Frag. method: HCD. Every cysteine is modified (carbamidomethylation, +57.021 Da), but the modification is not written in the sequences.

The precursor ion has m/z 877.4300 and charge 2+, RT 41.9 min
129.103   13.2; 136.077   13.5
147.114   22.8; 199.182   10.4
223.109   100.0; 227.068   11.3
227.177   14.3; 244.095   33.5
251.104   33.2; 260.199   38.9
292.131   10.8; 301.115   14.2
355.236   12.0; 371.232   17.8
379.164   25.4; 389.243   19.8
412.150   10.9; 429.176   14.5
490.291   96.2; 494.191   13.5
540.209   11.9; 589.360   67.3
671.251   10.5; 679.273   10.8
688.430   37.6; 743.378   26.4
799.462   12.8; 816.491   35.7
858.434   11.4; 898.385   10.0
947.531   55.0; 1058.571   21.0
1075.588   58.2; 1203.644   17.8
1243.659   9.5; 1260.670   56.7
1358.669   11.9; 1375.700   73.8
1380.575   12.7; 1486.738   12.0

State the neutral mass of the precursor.
1752.845 Da = 2 × (m/z − 1.00728).

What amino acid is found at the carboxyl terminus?
K, lysine.

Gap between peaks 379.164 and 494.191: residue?
The gap comes to 115.027. The residue that fits is aspartate (D), residue mass 115.027.

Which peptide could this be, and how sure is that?
SYQDGQQMQVVTELK, probability 0.99

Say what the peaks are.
[(129.103, "y1-H2O"), (136.077, "imm. Y"), (147.114, "y1"), (223.109, "a2"), (244.095, "internal-QD"), (251.104, "b2"), (260.199, "y2"), (292.131, "internal-YQ"), (301.115, "internal-QDG"), (371.232, "y3-H2O"), (379.164, "b3"), (389.243, "y3"), (429.176, "internal-QDGQ"), (490.291, "y4"), (494.191, "b4"), (589.360, "y5"), (679.273, "b6"), (688.430, "y6"), (743.378, "y13-H2O++"), (799.462, "y7-NH3"), (816.491, "y7"), (947.531, "y8"), (1058.571, "y9-NH3"), (1075.588, "y9"), (1203.644, "y10"), (1260.670, "y11"), (1358.669, "y12-NH3"), (1375.700, "y12"), (1486.738, "y13-NH3")]

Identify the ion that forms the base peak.
The signal at m/z 223.109 corresponds to a2, namely the first 2 residues (SY), charge 1+, minus CO.